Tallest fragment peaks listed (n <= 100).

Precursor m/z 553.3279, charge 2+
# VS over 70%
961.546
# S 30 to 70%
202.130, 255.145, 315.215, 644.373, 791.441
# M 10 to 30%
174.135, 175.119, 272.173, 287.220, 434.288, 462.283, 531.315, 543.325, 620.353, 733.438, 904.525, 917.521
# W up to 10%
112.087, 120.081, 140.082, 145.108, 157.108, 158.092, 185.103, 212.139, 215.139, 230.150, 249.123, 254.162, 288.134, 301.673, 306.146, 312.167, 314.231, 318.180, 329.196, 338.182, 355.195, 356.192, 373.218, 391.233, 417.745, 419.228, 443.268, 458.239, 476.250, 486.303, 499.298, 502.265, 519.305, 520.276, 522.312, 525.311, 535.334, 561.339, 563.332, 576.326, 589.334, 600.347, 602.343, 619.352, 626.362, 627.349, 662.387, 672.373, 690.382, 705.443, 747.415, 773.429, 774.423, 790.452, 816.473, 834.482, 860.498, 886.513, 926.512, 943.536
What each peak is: 112.09 [Imm-R-NH3] | 120.08 [Imm-F] | 145.11 [tag ion] | 157.11 [y1-H2O] | 158.09 [y1-NH3] | 174.14 [a1] | 175.12 [y1] | 202.13 [b1] | 215.14 [internal-LT] | 249.12 [internal-FT] | 254.16 [y2-H2O] | 255.15 [y2-NH3] | 272.17 [y2] | 287.22 [a2] | 288.13 [internal-FTG-H2O] | 306.15 [internal-FTG] | 315.22 [b2] | 356.19 [y3-NH3] | 373.22 [y3] | 419.23 [internal-LFTG] | 434.29 [a3] | 462.28 [b3] | 486.30 [y4] | 525.31 [y5-H2O] | 535.33 [a4] | 543.33 [y5] | 563.33 [b4] | 602.34 [b5-H2O] | 620.35 [b5] | 626.36 [y6-H2O] | 627.35 [y6-NH3] | 644.37 [y6] | 705.44 [a6] | 733.44 [b6] | 773.43 [y7-H2O] | 791.44 [y7] | 816.47 [b7-H2O] | 834.48 [b7] | 886.51 [y8-H2O] | 904.53 [y8]
Best candidate: [iTRAQ4plex]-GLFTGLTPR
Match confidence: confident
Modifications: an iTRAQ 4-plex tag on the N-terminus; Theoretical neutral mass: 1104.6413 Da; Error: -0.1 ppm; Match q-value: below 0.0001; From protein: Mitochondrial carrier homolog 2 (Mtch2, Q791V5); Location: 69-77; Taxon: Mus musculus; Order not fixed by the main ion series: none

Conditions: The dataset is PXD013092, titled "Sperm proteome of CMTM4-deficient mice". Origin (species): Mus musculus. The sample: material: sperm; itraq mix: Cmtm4 knockout and wild type. Proteolysis: trypsin. Note that the instrument was Q Exactive.